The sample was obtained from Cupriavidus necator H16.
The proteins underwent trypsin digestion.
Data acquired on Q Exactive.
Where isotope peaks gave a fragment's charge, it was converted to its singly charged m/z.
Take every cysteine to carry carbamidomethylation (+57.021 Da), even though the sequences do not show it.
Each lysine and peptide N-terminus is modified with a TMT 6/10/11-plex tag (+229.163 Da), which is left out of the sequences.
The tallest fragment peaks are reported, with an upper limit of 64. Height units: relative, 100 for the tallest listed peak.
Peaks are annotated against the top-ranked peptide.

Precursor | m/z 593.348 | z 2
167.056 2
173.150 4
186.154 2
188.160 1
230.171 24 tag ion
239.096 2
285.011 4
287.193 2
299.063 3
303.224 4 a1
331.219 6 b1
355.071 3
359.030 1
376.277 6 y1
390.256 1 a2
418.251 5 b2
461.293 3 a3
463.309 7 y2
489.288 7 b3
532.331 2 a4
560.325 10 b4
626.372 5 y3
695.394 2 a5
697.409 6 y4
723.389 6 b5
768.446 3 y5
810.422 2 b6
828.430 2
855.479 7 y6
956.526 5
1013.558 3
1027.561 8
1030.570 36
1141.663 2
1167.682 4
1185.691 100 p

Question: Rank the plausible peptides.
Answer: {"TSAAYSK": 0.99}

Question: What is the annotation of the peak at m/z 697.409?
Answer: m/z 697.409 = y4; the last 4 residues (AYSK), charge 1+.